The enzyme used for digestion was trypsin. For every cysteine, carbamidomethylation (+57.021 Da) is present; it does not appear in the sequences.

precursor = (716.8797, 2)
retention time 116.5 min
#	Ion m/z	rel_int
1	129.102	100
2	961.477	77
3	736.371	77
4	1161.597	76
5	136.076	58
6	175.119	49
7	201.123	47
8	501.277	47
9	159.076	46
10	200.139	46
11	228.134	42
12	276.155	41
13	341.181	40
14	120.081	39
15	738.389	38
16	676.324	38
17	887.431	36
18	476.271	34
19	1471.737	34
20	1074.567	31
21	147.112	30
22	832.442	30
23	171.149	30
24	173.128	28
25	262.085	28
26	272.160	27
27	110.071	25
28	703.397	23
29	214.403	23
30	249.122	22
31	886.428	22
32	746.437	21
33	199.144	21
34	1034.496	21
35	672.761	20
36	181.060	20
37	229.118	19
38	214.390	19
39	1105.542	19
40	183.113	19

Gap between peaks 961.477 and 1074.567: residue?
The step is 113.090; leucine or isoleucine (L/I) has residue mass 113.084 and matches it.

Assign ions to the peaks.
y2 +KE at 276.155 | y4 +SL at 476.271 | y6 +VQ at 703.397 | y7 +E at 832.442 | y8 +E at 961.477 | y9 +L at 1074.567 | y10 +S at 1161.597 | b2 +TG at 159.076 | b3 +L at 272.160 | b4-H2O at 341.181

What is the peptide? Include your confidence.
TGLSLEEVQSLKE (99%)

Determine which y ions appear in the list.
y2, y4, y6, y7, y8, y9 and y10.

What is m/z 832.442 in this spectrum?
Peak m/z 832.442 -> y7: the last 7 residues (EVQSLKE), charge 1+.